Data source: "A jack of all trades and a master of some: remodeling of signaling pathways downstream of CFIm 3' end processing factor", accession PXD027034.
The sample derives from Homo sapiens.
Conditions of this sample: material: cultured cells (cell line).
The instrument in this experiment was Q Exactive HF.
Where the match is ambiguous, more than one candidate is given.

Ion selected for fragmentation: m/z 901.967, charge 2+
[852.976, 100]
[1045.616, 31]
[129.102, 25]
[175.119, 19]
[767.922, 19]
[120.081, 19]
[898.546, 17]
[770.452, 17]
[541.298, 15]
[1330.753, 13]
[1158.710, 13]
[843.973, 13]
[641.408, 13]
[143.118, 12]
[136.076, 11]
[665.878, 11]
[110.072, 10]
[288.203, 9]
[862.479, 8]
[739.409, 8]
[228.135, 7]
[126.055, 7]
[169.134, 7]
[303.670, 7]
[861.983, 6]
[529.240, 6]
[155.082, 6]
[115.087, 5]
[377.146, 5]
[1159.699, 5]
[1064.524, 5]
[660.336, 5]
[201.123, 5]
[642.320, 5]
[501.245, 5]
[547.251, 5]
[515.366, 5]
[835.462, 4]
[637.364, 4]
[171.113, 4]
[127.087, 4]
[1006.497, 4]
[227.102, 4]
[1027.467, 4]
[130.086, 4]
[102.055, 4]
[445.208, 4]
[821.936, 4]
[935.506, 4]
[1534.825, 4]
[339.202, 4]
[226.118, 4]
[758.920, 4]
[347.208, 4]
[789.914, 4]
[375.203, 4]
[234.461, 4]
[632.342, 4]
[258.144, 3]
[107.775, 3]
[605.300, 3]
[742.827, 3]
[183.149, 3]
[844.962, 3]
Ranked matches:
1. GIGFGDIFKEGS[Phospho]VKLR	very strong
Modifications: phosphorylation on S12
Chemical formula: C79H128N21O25P
Calculated mass: 1801.9128 Da
Bonds covered: 9 of 15
Protein: CD2-associated protein (CD2AP, Q9Y5K6)
Organism: Homo sapiens
Neutral mass: 1801.919 Da
Labelled peaks:
- 175.119: y1
- 288.203: y2
- 515.366: y4
- 171.113: b2
- 228.135: b3
- 375.203: b4
- 547.251: b6
- 660.336: b7
- 935.506: b9
- 641.408: y6-H3PO4
- 770.452: y7-H3PO4
- 898.546: y8-H3PO4
- 1045.616: y9-H3PO4
- 1158.710: y10-H3PO4
- 637.364: y11-H3PO4^2+
- 1330.753: y12-H3PO4
- 665.878: y12-H3PO4^2+
- 1534.825: y14-H3PO4
- 767.922: y14-H3PO4^2+
- 529.240: b6-H2O
- 642.320: b7-H2O
- 143.118: a2
- 347.208: a4
- 632.342: a7
- 852.976: prec-H3PO4^2+
- 258.144: int(KE)
- 377.146: int(GFGD)
- 102.055: imm(E)
- 120.081: imm(F)
- 1159.699: y10-H3PO4 iso1